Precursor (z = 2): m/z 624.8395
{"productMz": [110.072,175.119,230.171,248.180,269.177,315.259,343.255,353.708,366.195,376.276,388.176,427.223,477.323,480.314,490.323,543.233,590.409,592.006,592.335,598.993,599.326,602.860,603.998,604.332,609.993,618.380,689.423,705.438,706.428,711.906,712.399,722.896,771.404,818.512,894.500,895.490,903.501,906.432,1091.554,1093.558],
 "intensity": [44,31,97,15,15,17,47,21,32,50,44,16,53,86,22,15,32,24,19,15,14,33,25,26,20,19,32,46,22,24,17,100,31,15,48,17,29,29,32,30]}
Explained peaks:
* 175.119 = y1
* 230.171 = intact tag
* 315.259 = a1
* 343.255 = b1
* 490.323 = b2
* 543.233 = y4-NH3
* 618.380 = b3
* 689.423 = b4
* 906.432 = y7
Rank 1: (tmt)-LFQAPC(cam)QR
Probability correct: 0.99
Also possible: none
Intensity explained: 24%
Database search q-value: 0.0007
Source protein: Mediator of RNA polymerase II transcription subunit 27 (Med27, A0A8I6A9B1)
Residues: 288-295
Order not shown by the fragments: P5-Q7

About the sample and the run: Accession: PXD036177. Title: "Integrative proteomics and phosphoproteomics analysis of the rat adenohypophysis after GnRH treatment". The sample material stems from Rattus norvegicus. Recorded for this sample: material: adenohypophysis; multiplexed conditions: negative control and GnRH (gonadorelin) treated. The proteins had been digested by trypsin. Spectra were acquired by HCD fragmentation; the instrument was Q Exactive HF.